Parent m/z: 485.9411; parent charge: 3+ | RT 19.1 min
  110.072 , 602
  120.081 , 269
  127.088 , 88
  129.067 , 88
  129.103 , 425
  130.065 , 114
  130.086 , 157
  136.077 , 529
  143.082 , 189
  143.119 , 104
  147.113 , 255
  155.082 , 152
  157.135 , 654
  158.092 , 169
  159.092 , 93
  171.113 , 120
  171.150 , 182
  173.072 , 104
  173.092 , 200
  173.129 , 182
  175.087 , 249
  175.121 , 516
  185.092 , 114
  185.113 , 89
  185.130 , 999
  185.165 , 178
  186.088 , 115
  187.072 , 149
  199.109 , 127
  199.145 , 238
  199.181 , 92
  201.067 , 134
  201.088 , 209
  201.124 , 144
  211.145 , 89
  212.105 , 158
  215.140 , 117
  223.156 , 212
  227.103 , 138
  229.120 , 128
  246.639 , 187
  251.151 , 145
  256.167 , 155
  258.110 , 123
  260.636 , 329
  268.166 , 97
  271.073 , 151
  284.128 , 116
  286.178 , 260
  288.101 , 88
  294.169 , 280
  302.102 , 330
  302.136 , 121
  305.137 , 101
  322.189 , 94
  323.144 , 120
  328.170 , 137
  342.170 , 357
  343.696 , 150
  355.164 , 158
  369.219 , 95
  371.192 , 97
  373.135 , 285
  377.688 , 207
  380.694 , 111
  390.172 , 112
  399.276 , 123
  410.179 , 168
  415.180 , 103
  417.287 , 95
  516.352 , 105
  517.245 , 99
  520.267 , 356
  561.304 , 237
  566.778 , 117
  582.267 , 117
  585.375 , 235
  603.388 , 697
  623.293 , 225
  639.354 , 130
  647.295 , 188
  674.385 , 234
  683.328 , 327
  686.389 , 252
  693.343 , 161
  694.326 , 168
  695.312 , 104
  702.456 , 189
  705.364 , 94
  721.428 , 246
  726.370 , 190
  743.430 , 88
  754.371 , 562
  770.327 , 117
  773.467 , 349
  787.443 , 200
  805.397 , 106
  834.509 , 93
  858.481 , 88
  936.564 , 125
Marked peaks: a1 at 127.088, y1-18 at 129.103, y1-17 at 130.086, y1 at 147.113, b1 at 155.082, b2 at 268.166, a3 at 369.219, y4 at 516.352, y5-18 at 585.375, y5 at 603.388, y6 at 702.456, a6 at 726.370, b6 at 754.371
Candidate peptides:
#1 [+26.0157]-QLEDELVSLQKK, probability 0.40
Observed mass: 1454.801 Da

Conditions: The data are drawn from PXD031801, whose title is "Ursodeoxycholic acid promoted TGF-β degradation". Organism(s): Mus musculus. Experimental condition: strain: HEK293T; material: immunoprecipitate from cells. enzyme=trypsin. Instrument: Orbitrap Fusion Lumos (fragmentation by HCD).